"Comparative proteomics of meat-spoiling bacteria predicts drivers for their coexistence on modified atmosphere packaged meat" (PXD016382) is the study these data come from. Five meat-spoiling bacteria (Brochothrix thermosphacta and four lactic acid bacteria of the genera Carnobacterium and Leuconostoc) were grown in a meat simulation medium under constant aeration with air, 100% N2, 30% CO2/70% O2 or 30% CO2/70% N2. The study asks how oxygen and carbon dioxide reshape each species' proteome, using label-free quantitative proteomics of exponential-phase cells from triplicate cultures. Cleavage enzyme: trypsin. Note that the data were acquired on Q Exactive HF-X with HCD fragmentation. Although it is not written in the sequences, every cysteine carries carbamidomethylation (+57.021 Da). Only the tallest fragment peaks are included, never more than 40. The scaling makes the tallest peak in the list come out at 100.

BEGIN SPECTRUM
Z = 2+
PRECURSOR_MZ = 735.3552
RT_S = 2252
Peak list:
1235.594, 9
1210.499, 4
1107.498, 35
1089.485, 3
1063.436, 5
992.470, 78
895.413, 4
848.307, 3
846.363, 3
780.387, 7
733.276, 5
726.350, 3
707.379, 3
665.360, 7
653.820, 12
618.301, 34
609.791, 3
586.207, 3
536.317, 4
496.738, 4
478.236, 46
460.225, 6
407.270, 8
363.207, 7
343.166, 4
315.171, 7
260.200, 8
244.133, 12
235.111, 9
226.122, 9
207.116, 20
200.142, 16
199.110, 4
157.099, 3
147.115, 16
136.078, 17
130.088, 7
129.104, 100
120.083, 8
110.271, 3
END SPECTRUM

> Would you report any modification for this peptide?
The answer is no.

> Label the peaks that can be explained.
147.115 -> y1; 260.200 -> y2; 407.270 -> y3; 536.317 -> y4; 665.360 -> y5; 780.387 -> y6; 895.413 -> y7; 992.470 -> y8; 496.738 -> y8²⁺; 1107.498 -> y9; 1235.594 -> y10; 618.301 -> y10²⁺; 653.820 -> y11²⁺; 235.111 -> b2; 363.207 -> b3; 478.236 -> b4; 1063.436 -> b9; 1210.499 -> b10; 129.104 -> y1-H2O; 130.088 -> y1-NH3; 1089.485 -> y9-H2O; 609.791 -> y10-NH3²⁺; 460.225 -> b4-H2O; 207.116 -> a2; 726.350 -> parent-H2O²⁺; 200.142 -> internal-AK; 244.133 -> internal-KD; 315.171 -> internal-AKD; 586.207 -> internal-PDDEE; 733.276 -> internal-PDDEEF; 120.083 -> imm F; 136.078 -> imm Y

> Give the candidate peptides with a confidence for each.
1. YAKDPDDEEFLK, probability 0.99

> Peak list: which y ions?
y1, y2, y3, y4, y5, y6, y7, y8, y9, y10 and y11.